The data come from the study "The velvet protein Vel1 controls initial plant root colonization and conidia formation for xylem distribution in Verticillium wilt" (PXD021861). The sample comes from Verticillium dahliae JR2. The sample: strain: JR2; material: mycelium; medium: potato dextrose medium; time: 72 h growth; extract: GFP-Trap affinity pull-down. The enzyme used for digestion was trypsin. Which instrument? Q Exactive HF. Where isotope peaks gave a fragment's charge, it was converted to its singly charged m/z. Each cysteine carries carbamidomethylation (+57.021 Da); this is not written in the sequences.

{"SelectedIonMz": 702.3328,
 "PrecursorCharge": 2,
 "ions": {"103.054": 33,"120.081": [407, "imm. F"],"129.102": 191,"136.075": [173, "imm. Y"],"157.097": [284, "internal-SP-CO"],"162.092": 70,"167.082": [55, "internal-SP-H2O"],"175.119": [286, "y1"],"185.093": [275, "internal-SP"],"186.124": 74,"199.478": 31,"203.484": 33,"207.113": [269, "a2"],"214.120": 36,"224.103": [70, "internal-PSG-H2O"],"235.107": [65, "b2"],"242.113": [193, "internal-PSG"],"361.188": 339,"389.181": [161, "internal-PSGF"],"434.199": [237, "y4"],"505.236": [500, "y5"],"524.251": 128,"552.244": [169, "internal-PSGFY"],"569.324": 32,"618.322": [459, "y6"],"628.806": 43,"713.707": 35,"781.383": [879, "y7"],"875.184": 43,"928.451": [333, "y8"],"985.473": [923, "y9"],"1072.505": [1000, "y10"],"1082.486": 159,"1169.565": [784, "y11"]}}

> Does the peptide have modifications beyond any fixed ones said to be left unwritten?
No modification to report.

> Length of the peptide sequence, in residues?
Length: 13 residues.

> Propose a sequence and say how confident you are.
1) FSPSGFYIASGDR	0.99

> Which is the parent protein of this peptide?
Anaphase-promoting complex subunit 4 WD40 domain-containing protein (BJF96_g1531, A0AA44WPJ1), residues 73 to 85 (shared; other genes: 1).